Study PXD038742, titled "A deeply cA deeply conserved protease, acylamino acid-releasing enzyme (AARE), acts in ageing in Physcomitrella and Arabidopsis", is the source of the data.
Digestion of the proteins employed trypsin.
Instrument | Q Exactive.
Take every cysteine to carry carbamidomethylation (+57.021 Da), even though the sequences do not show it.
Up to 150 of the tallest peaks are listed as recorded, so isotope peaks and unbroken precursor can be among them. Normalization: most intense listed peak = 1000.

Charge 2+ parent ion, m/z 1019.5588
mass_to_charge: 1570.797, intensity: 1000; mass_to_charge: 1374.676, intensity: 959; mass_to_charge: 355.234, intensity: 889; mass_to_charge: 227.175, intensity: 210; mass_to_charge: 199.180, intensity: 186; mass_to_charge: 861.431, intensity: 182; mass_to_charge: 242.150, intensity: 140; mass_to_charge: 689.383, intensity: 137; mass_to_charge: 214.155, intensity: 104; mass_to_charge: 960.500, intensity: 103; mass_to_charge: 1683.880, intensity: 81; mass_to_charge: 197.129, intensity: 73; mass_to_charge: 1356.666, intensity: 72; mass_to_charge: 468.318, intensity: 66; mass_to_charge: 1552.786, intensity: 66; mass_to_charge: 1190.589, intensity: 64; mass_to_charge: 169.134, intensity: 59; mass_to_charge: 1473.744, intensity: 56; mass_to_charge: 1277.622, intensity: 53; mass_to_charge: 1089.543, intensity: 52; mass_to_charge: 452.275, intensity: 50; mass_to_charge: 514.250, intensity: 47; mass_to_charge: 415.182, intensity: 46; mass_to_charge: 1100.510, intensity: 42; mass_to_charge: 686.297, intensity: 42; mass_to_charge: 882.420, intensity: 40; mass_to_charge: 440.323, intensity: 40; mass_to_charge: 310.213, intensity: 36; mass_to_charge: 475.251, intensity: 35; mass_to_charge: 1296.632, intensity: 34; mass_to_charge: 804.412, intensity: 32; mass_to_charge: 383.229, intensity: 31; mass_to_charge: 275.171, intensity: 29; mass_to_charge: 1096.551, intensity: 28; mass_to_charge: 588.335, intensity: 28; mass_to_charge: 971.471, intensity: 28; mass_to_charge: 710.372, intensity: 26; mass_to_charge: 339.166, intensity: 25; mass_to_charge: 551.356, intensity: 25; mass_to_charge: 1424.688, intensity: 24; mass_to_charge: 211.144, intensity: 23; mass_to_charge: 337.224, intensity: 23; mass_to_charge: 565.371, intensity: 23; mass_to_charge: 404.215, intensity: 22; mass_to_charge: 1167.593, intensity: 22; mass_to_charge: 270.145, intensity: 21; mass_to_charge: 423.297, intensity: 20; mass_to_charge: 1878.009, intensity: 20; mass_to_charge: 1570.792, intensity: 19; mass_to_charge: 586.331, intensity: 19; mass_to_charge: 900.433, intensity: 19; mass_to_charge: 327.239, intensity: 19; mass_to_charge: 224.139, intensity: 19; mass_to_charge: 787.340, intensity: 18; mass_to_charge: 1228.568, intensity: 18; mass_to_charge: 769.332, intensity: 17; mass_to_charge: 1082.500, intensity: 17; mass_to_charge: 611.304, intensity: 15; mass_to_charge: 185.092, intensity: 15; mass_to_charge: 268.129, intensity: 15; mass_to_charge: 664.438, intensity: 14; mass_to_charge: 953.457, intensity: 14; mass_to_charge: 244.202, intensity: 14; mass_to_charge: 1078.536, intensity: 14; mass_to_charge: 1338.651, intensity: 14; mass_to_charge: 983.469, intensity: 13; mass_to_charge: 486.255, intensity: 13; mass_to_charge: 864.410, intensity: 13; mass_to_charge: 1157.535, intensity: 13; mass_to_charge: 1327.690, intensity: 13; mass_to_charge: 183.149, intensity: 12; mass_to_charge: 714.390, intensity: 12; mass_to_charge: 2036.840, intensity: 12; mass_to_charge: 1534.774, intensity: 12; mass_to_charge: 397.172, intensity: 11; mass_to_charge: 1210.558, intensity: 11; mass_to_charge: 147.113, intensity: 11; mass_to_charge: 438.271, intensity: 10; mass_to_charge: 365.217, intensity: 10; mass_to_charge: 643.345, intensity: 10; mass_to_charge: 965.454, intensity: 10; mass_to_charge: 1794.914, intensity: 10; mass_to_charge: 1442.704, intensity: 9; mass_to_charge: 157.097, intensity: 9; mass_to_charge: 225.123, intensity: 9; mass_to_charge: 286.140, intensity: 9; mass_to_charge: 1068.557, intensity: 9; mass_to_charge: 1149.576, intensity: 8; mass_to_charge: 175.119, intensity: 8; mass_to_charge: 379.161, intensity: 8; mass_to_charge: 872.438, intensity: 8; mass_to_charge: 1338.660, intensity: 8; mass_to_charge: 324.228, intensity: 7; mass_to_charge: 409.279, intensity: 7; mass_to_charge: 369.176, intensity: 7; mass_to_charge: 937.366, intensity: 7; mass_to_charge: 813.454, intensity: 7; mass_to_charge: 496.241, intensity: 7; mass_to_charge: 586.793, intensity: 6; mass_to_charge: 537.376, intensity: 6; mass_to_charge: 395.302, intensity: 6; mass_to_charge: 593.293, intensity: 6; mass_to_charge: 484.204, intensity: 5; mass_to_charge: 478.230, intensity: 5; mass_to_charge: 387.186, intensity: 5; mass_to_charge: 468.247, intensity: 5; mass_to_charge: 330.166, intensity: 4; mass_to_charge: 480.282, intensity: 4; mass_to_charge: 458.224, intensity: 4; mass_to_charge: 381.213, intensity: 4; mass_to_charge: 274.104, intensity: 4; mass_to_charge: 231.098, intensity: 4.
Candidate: IIQIPVPSTEVGDTLAEGAK - secure
Calculated monoisotopic mass: 2037.0994 Da
Backbone bonds with an ion: 17 of 19
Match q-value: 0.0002
Protein match: Prolyl endopeptidase (LOC112289886, A0A2K1JRJ6)
Residues: 500-519
Residues whose order the peaks leave open: G18-A19
Labelled peaks: 147.11: y1 | 275.17: y3 | 404.22: y4 | 475.25: y5 | 588.34: y6 | 689.38: y7 | 804.41: y8 | 861.43: y9 | 960.50: y10 | 1089.54: y11 | 1190.59: y12 | 1277.62: y13 | 1374.68: y14 | 1473.74: y15 | 1570.80: y16 | 1683.88: y17 | 227.18: b2 | 355.23: b3 | 468.32: b4 | 565.37: b5 | 664.44: b6 | 387.19: y4-NH3 | 458.22: y5-NH3 | 586.79: y12-H2O²⁺ | 1356.67: y14-H2O | 1552.79: y16-H2O | 1794.91: y18-NH3 | 337.22: b3-H2O | 199.18: a2 | 327.24: a3 | 440.32: a4 | 537.38: a5 | 157.10: int. VG | 169.13: int. PV-CO | 183.15: int. IP-CO | 185.09: int. PS | 197.13: int. PV | 211.14: int. IP | 214.16: int. IQ-CO | 231.10: int. TE | 242.15: int. IQ | 268.13: int. PST-H2O | 274.10: int. GDT | 286.14: int. PST | 310.21: int. IPV | 330.17: int. TEV | 381.21: int. PVPS | 415.18: int. PSTE | 438.27: int. QIPV | 514.25: int. PSTEV | 611.30: int. PVPSTE